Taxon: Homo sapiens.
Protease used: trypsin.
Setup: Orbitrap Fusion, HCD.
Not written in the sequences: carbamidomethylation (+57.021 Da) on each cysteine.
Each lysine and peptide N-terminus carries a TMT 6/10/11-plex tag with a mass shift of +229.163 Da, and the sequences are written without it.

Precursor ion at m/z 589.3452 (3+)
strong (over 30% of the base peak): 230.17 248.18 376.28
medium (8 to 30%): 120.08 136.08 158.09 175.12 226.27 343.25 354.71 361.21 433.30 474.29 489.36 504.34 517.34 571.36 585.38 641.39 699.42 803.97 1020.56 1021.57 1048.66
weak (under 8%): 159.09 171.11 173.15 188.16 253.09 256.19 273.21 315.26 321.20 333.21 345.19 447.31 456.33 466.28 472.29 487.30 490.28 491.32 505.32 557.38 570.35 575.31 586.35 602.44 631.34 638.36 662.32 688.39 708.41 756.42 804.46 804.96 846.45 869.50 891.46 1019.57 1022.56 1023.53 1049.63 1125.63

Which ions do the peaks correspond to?
tag ion 230.17, y1 376.28, b4 699.42, y2 504.34, b3 585.38, b1 343.25, y3 641.39, y4 756.42, y3++ 321.20, a1 315.26, b2 456.33, b8 1125.63, a3 557.38, y5 869.50

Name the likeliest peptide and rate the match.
{"LLENPTIN[Deamidated]HQK": 0.99}

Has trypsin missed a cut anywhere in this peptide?
It has none.